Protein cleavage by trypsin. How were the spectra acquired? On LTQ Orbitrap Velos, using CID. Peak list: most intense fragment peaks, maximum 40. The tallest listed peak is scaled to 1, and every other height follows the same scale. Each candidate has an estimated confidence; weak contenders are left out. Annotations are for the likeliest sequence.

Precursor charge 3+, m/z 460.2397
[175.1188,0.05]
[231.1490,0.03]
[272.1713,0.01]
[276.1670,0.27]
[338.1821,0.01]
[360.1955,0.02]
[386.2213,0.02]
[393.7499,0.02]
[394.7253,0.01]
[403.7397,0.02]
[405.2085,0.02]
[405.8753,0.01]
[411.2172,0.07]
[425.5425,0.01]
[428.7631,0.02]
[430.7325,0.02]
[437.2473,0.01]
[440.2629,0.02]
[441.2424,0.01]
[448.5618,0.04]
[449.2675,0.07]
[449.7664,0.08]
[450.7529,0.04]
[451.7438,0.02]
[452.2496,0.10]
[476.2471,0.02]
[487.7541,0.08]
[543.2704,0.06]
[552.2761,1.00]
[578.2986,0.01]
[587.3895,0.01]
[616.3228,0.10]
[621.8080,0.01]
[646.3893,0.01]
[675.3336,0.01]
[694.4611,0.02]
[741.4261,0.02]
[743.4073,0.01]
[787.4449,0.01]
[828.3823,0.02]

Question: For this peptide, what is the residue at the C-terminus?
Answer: Arginine, R.

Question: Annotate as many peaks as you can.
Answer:
m/z 175.12: y1
m/z 476.25: y4
m/z 430.73: y7++
m/z 616.32: y10++
m/z 411.22: y10+++
m/z 276.17: b2
m/z 405.21: b3
m/z 394.73: b6++
m/z 487.75: b8++
m/z 552.28: b9++
m/z 543.27: b9-H2O++

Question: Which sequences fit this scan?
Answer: FKENLRDAETR (99%)